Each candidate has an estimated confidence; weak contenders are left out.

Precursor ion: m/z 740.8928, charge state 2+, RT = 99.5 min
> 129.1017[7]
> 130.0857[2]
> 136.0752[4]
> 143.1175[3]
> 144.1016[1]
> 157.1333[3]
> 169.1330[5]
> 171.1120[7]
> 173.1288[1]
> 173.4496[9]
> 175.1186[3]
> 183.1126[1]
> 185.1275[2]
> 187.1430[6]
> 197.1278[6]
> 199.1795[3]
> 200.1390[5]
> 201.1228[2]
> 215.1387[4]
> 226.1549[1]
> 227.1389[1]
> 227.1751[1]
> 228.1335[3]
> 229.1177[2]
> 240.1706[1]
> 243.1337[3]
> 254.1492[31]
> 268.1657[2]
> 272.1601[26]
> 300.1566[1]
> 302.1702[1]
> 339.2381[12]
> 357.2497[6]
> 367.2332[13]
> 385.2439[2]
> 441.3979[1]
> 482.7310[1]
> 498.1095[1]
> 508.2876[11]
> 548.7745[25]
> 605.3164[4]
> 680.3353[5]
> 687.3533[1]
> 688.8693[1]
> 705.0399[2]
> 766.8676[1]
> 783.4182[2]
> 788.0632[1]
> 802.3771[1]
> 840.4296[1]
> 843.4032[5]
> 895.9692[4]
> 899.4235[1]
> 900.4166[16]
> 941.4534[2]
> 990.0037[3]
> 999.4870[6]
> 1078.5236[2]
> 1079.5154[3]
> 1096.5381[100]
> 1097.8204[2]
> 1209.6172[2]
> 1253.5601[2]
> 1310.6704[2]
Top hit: VATIPVGYGDGYLR
Confidence: 99%
Modifications: none
Share of listed intensity explained: 76%
Cleavages seen: 9 of 13
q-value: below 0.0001
Observed mass: 1479.771 Da
Ions assigned: [(175.1186, "y1"), (508.2876, "y4"), (680.3353, "y6"), (843.4032, "y7"), (900.4166, "y8"), (999.4870, "y9"), (1096.5381, "y10"), (548.7745, "y10++"), (1209.6172, "y11"), (605.3164, "y11++"), (1310.6704, "y12"), (171.1120, "b2"), (272.1601, "b3"), (385.2439, "b4"), (1078.5236, "y10-H2O"), (1079.5154, "y10-NH3"), (254.1492, "b3-H2O"), (367.2332, "b4-H2O"), (143.1175, "a2"), (357.2497, "a4"), (169.1330, "int(PV-CO)"), (187.1430, "int(TI-CO)"), (197.1278, "int(PV)"), (215.1387, "int(TI)"), (136.0752, "immonium Y")]

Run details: Study of urolithin metabolism by gut Enterocloster species. Cultures of E. asparagiformis, E. citroniae and E. pacaense were treated with urolithin M6 or DMSO vehicle, and untargeted proteomics was used to find proteins induced by the urolithin, leading to a 10-hydroxy urolithin dehydroxylase operon (uxd). Anaerobic cultures treated 4 h with 50 µM urolithin M6 or DMSO; cells pelleted, PBS-washed, sonicated in Tris/NaCl lysis buffer with protease inhibitors; soluble proteins analysed by untargeted LC-MS/MS on an Orbitrap Fusion. Conditions of this sample: material: cell lysate; treatment: vehicle (DMSO); time: 4 h. For digestion, trypsin was used. Instrument used: Orbitrap Fusion.